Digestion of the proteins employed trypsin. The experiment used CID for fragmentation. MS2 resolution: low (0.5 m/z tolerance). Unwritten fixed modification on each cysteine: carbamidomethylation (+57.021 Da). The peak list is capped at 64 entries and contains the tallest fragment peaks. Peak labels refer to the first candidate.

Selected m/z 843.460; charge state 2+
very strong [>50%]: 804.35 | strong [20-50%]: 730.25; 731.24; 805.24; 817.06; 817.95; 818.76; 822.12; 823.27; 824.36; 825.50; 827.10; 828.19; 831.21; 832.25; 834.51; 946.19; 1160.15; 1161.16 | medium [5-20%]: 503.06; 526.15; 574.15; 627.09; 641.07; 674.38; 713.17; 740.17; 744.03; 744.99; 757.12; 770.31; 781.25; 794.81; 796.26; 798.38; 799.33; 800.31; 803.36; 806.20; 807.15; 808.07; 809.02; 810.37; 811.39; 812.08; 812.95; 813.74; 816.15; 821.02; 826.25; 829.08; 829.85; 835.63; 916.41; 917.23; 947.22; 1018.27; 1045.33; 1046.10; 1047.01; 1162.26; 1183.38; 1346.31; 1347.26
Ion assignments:
503.06	y4
574.15	y5 +A
744.03	y7 +GL
831.21	y8 +S
946.19	y9 +D
1045.33	y10 +V
1346.31	y12 +WD
730.25	y13 2+ +L
526.15	b4
641.07	b5 +D
740.17	b6 +V
1183.38	b11
834.51	prec-H2O 2+
947.22	y9 13C
1347.26	y12 13C
Leading candidate: ILLWDVDSGLAQLDK [0.70]; or ILLWDVDSGLAQIDK [0.25]
Mass alone cannot separate the I and L versions.
Precursor neutral mass: 1684.905 Da